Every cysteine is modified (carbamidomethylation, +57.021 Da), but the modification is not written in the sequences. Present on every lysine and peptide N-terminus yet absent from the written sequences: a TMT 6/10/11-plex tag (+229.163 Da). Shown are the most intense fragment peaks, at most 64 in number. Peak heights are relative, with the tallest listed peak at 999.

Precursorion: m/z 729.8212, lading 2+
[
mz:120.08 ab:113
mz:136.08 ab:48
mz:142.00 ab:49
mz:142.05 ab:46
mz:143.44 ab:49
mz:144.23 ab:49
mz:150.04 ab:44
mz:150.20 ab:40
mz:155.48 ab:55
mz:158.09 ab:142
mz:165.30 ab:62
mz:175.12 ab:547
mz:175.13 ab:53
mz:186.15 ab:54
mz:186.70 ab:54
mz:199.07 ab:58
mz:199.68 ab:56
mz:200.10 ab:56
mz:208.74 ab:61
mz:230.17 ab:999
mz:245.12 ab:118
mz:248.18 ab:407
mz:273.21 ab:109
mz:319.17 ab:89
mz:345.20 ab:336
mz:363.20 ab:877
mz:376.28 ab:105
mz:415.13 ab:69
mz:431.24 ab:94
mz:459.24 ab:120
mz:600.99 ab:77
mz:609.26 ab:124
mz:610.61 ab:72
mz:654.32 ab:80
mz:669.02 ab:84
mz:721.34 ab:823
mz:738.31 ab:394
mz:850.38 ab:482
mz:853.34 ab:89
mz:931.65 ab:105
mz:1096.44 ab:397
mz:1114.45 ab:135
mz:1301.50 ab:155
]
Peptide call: DNFDEMDTSR, 99%
Modifications: only the fixed ones
Precursor error: -1.2 ppm
Share of listed intensity explained: 73%
Source protein: Tubulin gamma-1 chain (TUBG1, P23258)
Measured neutral mass: 1457.628 Da
Annotation:
* 175.12 = y1
* 363.20 = y3
* 609.26 = y5
* 738.31 = y6
* 853.34 = y7
* 1114.45 = y9
* 345.20 = b1
* 459.24 = b2
* 721.34 = b4
* 850.38 = b5
* 1096.44 = b7
* 158.09 = y1-NH3
* 245.12 = y2-NH3
* 431.24 = a2
* 120.08 = imm. F
* 230.17 = whole tag

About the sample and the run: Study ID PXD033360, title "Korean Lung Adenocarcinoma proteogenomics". The sample material stems from Homo sapiens. Conditions of this sample: material: lung tissue; clinical group: never-smoker lung adenocarcinoma without EGFR or ALK alteration; extract: tryptic peptides, high-pH reversed-phase fraction, global proteome; fraction: 22. Protease used: trypsin. Which instrument and fragmentation? Q Exactive and HCD.